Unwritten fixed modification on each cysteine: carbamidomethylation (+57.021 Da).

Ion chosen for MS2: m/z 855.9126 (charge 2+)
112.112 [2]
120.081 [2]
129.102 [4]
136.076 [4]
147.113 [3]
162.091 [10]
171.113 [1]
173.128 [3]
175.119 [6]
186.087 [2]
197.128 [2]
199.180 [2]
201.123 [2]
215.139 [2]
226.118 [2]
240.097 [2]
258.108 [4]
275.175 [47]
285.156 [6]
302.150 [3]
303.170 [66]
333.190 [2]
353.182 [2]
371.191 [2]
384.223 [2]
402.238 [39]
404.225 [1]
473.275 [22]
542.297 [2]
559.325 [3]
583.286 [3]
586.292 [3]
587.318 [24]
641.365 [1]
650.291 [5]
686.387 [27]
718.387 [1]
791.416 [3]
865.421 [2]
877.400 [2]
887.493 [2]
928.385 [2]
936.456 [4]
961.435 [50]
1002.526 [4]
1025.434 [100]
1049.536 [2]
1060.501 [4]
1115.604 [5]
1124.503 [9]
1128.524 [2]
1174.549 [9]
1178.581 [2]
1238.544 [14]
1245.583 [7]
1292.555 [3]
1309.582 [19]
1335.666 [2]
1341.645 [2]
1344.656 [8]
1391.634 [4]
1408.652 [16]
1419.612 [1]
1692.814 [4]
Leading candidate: (+26)-IYVANVPYDM(ox)QAER - 90%
Modified residues: an acetaldehyde adduct on the N-terminus and oxidation on M10
Calculated monoisotopic mass: 1709.8083 Da
Matched intensity: 85%
Bond coverage: 8 of 13
Neutral mass: 1709.811 Da
Residues the ladder does not order: I1-Y2, Y8-D9, M10-E13
Ions assigned: y8 (1025.434); b2 (303.170); y8-CH4SO (961.435); a2 (275.175); b3 (402.238); b6 (686.387); b5 (587.318); b4 (473.275); y11 (1309.582); y12 (1408.652); y10 (1238.544); y9 (1124.503); y10-CH4SO (1174.549); y12-CH4SO (1344.656); y11-CH4SO (1245.583); y1 (175.119); b2-H2O (285.156); y5 (650.291); y9-CH4SO (1060.501); imm. Y (136.076); y12-NH3 (1391.634); a5 (559.325); y5-CH4SO (586.292); y11-NH3 (1292.555); a1 (112.112); int(AN) (186.087); b3-H2O (384.223); y7 (928.385); int(VP) (197.128); int(VA) (171.113)

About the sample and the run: This sample is of Nicotiana benthamiana origin. enzyme=trypsin. Processing: isotope clusters collapsed and converted to charge 1; other peaks left as measured.